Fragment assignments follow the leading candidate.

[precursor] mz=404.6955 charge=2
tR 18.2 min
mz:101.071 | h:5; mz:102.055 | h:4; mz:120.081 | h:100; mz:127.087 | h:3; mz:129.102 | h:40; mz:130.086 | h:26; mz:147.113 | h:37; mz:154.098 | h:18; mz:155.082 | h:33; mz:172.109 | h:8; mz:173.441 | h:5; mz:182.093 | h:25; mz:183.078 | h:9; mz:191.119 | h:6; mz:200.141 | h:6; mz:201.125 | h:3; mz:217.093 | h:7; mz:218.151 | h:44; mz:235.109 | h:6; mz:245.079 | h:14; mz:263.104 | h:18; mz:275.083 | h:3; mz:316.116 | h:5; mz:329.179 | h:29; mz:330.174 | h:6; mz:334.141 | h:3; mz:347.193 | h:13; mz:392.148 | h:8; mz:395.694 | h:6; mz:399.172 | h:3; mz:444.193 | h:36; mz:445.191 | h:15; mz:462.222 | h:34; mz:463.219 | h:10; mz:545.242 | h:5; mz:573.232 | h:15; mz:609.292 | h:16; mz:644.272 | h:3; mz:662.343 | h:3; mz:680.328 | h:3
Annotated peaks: 147.113 is y1+; 218.151 is y2+; 347.193 is y3+; 462.222 is y4+; 609.292 is y5+; 680.328 is y6+; 129.102 is y1-H2O+; 130.086 is y1-NH3+; 200.141 is y2-H2O+; 201.125 is y2-NH3+; 329.179 is y3-H2O+; 445.191 is y4-NH3+; 182.093 is b2-H2O+; 183.078 is b2-NH3+; 444.193 is b4-H2O+; 573.232 is b5-H2O+; 644.272 is b6-H2O+; 101.071 is a1+; 172.109 is a2+; 395.694 is precursor-H2O++; 235.109 is FD-CO internal; 245.079 is DE internal; 263.104 is FD internal; 316.116 is DEA internal; 334.141 is AFD internal; 392.148 is FDE internal; 102.055 is imm E; 120.081 is imm F
Proposed peptides:
* QAFDEAK (almost certain, 99%)
Molecular formula: C35H53N9O13
Calculated mass: 807.3763 Da
Precursor error: +0.2 ppm
Intensity explained: 84%
Bond coverage: 6 of 6
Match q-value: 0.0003
Taxon: Fusobacterium nucleatum
Measured neutral mass: 807.376 Da

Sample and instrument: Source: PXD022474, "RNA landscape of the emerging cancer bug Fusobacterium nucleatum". Origin (species): Fusobacterium nucleatum subsp. nucleatum ATCC 23726. The proteins were cleaved with trypsin. Fragmentation was carried out by HCD, with Orbitrap Fusion as the instrument.